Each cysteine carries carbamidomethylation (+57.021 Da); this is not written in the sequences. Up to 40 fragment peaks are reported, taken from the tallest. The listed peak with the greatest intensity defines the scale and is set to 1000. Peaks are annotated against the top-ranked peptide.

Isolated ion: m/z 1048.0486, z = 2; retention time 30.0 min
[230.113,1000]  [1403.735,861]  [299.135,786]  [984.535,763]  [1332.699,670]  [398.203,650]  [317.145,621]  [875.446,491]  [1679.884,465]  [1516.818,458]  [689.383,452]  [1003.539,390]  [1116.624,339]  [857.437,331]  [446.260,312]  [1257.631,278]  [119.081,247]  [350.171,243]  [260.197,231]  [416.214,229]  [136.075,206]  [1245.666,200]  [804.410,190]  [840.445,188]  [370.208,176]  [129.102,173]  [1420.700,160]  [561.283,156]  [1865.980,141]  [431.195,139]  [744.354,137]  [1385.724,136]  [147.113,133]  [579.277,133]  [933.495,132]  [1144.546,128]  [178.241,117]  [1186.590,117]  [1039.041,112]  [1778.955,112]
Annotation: 147.113 y1+ +K, 260.197 y2+ +I, 446.260 y4+ +GE, 561.283 y5+ +D, 689.383 y6+ +K, 804.410 y7+ +D, 875.446 y8+ +A, 1003.539 y9+ +K, 1116.624 y10+ +I, 1245.666 y11+ +E, 1332.699 y12+ +S, 1403.735 y13+ +A, 1516.818 y14+ +L, 1679.884 y15+ +Y, 840.445 y15++, 1778.955 y16+ +V, 1865.980 y17+ +S, 933.495 y17++, 230.113 b2+ +TQ, 317.145 b3+ +S, 416.214 b4+ +V, 579.277 b5+ +Y, 129.102 y1-H2O+, 857.437 y8-H2O+, 1385.724 y13-H2O+, 299.135 b3-H2O+, 398.203 b4-H2O+, 1039.041 prec-H2O++, 350.171 int SVY, 136.075 Imm-Y
Rank 1: TQSVYLASEIKADKDGEIK
Certainty: 99%
Calculated mass: 2094.0845 Da
Explained intensity: 82%
Bond coverage: 16 of 18
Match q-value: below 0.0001
Precursor neutral mass: 2094.083 Da

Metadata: Sample organism: Prevotella intermedia ATCC 25611 = DSM 20706. The sample: strain: ATCC 25611; medium: brain-heart infusion and tryptic soy broth with hemin, vitamin K and cysteine; time: 24 h growth. Proteins were cut into peptides with trypsin. The instrument used was Orbitrap Fusion Lumos.